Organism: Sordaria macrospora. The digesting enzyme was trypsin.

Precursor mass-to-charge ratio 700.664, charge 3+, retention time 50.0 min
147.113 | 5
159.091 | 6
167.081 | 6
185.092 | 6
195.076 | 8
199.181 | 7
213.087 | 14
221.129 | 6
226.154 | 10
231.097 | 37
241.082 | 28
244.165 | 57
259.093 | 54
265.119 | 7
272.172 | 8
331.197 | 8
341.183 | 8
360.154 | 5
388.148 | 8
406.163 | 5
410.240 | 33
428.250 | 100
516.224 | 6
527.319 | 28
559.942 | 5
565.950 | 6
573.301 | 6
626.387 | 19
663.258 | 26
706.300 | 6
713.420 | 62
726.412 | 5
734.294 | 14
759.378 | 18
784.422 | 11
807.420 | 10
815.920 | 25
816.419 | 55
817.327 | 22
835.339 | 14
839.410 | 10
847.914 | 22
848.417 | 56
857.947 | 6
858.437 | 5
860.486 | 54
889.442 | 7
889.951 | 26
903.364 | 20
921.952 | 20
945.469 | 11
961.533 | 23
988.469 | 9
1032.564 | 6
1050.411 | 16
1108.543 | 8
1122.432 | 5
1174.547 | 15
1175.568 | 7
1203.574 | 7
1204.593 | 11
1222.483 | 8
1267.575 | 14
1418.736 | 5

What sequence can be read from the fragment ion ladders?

The precursor's neutral mass is 2098.970 Da, given m/z 700.664 and charge 3+.

Take water plus a proton (19.018) as the start and read the y series from the C-terminus:
y1 147.113: +128.095 = K
y2 244.165: +97.052 = P
y3 331.197: +87.032 = S
y4 428.250: +97.053 = P
y5 527.319: +99.069 = V
y6 626.387: +99.068 = V
y7 713.420: +87.033 = S
y8 860.486: +147.066 = F
y9 961.533: +101.047 = T
y10 1032.564: +71.031 = A
From the end of the y ladder to the whole peptide (MH+): 1067.41 = a gap that this step does not resolve

Here is the b series, read from the N-terminus and starting from a proton (1.007):
b2 259.093: +258.086 = possibly E + E
b3 406.163: +147.070 = F

The complement of y 1032.564 lies 662.26 from b 406.163: a gap that this step does not resolve

So far the sequence reads (258.086 Da)F(662.26 Da)ATFSVVPSPK, with masses in place of the unread parts.

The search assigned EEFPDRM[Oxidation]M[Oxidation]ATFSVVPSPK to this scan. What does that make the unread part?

- EE: calculated 258.085, observed 258.086
- PDRM[Oxidation]M[Oxidation]: calculated 662.252, observed 662.26
Calculated mass 2098.970 Da; observed 2098.970 Da.

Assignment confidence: confident
Labelled peaks:
m/z 147.11: y1+
m/z 167.08: internal PS-H2O
m/z 185.09: internal PS
m/z 213.09: internal PD
m/z 226.15: y2-H2O+
m/z 231.10: a2+
m/z 241.08: b2-H2O+
m/z 244.17: y2+
m/z 259.09: b2+
m/z 331.20: y3+
m/z 360.15: internal FPD
m/z 388.15: b3-H2O+
m/z 406.16: b3+
m/z 410.24: y4-H2O+
m/z 428.25: y4+
m/z 516.22: internal PDRM[Oxidation]
m/z 527.32: y5+
m/z 626.39: y6+
m/z 663.26: internal PDRM[Oxidation]M[Oxidation]
m/z 713.42: y7+
m/z 734.29: internal PDRM[Oxidation]M[Oxidation]A
m/z 815.92: y15-CH4SO++
m/z 839.41: y15-NH3++
m/z 847.91: y15++
m/z 860.49: y8+
m/z 903.36: b7-H2O+
m/z 961.53: y9+
m/z 1032.56: y10+
m/z 1122.43: b9-NH3+
m/z 1222.48: b10-H2O+
m/z 1418.74: y13-CH4SO+